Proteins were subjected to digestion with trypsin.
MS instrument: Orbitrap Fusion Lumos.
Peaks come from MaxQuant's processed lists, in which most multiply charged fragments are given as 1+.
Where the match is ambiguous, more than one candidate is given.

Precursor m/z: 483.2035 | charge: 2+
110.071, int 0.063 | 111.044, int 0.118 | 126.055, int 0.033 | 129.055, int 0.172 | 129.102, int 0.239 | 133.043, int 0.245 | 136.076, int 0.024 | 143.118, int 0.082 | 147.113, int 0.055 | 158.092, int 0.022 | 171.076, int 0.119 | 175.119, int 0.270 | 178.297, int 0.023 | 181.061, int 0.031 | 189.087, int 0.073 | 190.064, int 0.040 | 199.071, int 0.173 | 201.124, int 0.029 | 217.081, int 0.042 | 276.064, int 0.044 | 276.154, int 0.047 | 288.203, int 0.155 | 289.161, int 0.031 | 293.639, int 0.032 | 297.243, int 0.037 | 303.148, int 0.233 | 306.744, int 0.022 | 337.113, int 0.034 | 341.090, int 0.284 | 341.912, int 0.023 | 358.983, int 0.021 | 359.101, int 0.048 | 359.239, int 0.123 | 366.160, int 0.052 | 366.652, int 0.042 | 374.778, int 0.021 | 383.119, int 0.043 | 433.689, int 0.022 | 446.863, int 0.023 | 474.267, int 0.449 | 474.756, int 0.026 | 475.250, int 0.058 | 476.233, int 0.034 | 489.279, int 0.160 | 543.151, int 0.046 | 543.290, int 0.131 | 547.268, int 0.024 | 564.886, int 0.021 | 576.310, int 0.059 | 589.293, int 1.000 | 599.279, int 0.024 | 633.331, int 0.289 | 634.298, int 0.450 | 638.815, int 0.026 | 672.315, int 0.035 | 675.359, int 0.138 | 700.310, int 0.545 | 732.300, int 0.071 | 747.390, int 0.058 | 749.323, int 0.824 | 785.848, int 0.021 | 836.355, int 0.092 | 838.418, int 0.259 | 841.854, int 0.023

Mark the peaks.
175.119 (y1), 288.203 (y2), 359.239 (y3), 474.267 (y4), 589.293 (y5), 749.323 (y6), 836.355 (y7), 217.081 (b2), 158.092 (y1-NH3), 732.300 (y6-NH3), 366.160 (y6-H2O++), 366.652 (y6-NH3++), 199.071 (b2-H2O), 359.101 (b3-H2O), 189.087 (a2), 276.064 (internal C[+57.0215]D), 133.043 (immonium C(cam))

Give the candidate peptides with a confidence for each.
ESC[+57.0215]DS[+27.9949]ALR
Match confidence: probable, 90%

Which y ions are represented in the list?
y1, y2, y3, y4, y5, y6 and y7.

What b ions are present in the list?
b2.

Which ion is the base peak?
m/z 589.293 is identified as y5, representing the last 5 residues (DSALR), charge 1+.